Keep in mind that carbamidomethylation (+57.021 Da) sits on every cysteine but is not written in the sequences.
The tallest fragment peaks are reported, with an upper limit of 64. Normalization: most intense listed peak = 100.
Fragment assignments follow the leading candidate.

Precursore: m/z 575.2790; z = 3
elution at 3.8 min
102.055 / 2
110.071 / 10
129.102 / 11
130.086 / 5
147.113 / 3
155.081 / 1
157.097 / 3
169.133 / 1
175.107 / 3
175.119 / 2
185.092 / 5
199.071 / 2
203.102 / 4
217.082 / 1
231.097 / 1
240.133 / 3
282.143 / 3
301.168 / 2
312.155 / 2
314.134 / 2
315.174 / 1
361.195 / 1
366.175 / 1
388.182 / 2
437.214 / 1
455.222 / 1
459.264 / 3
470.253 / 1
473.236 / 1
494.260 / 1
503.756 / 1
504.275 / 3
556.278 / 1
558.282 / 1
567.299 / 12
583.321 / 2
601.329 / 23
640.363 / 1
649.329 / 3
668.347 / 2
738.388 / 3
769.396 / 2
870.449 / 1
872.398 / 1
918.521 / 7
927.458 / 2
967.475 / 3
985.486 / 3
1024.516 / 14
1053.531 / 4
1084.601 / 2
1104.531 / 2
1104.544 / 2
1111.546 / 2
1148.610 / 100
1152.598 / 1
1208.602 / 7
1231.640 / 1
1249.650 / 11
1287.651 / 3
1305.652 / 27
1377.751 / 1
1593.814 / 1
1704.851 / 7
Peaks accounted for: {"175.119": "y(1) +R", "567.299": "y(5)", "668.347": "y(6) +T", "769.396": "y(7) +T", "870.449": "y(8) +T", "927.458": "y(9) +G", "1024.516": "y(10) +P", "1111.546": "y(11) +S", "556.278": "y(11)²⁺", "1208.602": "y(12) +P", "1305.652": "y(13) +P", "203.102": "b(2) +TT", "503.756": "y(10)-H2O²⁺", "1287.651": "y(13)-H2O", "185.092": "b(2)-H2O", "314.134": "b(3)-H2O", "175.107": "a(2)", "282.143": "internal-SPP", "102.055": "Imm-E", "110.071": "Imm-H"}
Top hit: TTESPPSPGTTTPGHTR
How sure: firm, 99%
Modified residues: none
Formula: C71H114N22O28
Mass error: -1.2 ppm
Explained intensity: 31%
Measured neutral mass: 1722.815 Da

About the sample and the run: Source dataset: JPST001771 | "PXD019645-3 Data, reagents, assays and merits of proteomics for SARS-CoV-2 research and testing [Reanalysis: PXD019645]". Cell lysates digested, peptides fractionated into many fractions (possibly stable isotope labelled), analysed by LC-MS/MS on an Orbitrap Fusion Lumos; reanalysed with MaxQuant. Conditions of this sample: material: cells. Digested with trypsin. The peptides were measured on Orbitrap Fusion Lumos.